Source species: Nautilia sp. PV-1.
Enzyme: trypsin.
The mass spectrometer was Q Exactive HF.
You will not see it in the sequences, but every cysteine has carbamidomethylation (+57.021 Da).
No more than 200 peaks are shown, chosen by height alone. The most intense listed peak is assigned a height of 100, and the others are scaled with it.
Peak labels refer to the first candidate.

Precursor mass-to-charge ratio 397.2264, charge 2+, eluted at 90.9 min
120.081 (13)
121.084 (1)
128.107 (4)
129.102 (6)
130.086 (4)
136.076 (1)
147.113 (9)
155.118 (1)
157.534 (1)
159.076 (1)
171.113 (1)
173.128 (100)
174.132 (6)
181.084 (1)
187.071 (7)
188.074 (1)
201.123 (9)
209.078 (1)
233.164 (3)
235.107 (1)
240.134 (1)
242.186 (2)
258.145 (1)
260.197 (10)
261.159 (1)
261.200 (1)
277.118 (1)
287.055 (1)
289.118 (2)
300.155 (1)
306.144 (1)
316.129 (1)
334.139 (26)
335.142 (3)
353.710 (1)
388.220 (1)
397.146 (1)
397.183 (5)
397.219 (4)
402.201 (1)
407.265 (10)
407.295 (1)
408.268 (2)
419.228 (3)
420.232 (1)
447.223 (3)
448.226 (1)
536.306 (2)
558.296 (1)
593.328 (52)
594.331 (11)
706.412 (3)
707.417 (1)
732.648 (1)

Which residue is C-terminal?
K, lysine.

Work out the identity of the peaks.
147.11: y1 +K; 260.20: y2 +L; 407.27: y3 +F; 536.31: y4 +E; 593.33: y5 +G; 706.41: y6 +L; 353.71: y6 2+; 201.12: b2 +SL; 258.15: b3 +G; 129.10: y1-H2O; 130.09: y1-NH3; 242.19: y2-H2O; 240.13: b3-H2O; 173.13: a2; 388.22: prec-H2O 2+; 159.08: internal GE-CO; 171.11: internal LG; 187.07: internal GE; 233.16: internal FL-CO; 261.16: internal FL; 277.12: internal EF; 300.16: internal LGE; 316.13: internal GEF-H2O; 334.14: internal GEF; 447.22: internal LGEF; 120.08: F immonium; 121.08: F immonium isotope; 174.13: a2 isotope; 188.07: internal GE isotope; 261.20: y2 isotope; 335.14: internal GEF isotope; 408.27: y3 isotope; 448.23: internal LGEF isotope; 594.33: y5 isotope; 707.42: y6 isotope

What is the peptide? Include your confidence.
#1 SLGEFLK (confidence 0.99)

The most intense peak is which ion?
The peak at m/z 173.128 is a2: the first 2 residues (SL), charge 1+, minus CO.

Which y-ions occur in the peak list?
y1, y2, y3, y4, y5 and y6.

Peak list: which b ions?
b2 and b3.

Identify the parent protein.
histidine kinase (NAMH_0362, B9L827, Nautilia profundicola), residues 654 to 660 (other genes whose proteins hold it: 1).